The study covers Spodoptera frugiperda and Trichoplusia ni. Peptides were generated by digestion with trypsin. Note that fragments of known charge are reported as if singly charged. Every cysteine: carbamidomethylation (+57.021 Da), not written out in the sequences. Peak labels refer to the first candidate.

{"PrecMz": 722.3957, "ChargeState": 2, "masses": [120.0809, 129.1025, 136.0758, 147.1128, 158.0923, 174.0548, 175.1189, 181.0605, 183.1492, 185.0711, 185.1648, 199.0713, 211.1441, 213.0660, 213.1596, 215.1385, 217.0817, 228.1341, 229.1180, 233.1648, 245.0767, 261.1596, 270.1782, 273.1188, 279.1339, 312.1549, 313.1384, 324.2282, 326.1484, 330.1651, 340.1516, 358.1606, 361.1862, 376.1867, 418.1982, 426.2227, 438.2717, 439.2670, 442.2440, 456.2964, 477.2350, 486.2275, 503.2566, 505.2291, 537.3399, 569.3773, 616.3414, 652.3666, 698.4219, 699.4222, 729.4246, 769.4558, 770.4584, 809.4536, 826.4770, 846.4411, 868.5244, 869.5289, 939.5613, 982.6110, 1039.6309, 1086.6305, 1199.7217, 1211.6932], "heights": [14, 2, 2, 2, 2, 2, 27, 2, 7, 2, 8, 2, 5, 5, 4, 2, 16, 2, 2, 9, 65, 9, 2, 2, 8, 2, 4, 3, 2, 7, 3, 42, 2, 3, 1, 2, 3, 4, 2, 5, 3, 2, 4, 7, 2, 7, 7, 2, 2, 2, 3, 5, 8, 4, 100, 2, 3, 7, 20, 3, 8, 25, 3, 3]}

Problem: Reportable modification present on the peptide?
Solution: No, nothing to report.

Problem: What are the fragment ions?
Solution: y7 at 826.4770; b2 at 245.0767; b3 at 358.1606; y1 at 175.1189; y9 at 1086.6305; y8 at 939.5613; a2 at 217.0817; Imm-F at 120.0809; internal IF at 261.1596; internal IF-CO at 233.1648; b4 at 505.2291; a3 at 330.1651; y5 at 616.3414; internal LP-CO at 183.1492; internal LP at 211.1441; y4 at 503.2566; y7-NH3 at 809.4536; y6 at 729.4246; internal LPI at 324.2282; b3-H2O at 340.1516; a4 at 477.2350; internal PILN at 438.2717; y10 at 1199.7217; y4-NH3 at 486.2275; internal LN at 228.1341; internal PILNV at 537.3399; internal PILNVD at 652.3666; y2-NH3 at 273.1188; y1-NH3 at 158.0923

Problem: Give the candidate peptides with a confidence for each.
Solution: DEIFLPILNVDR - 99%

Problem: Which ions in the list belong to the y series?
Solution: y1, y4, y5, y6, y7, y8, y9 and y10.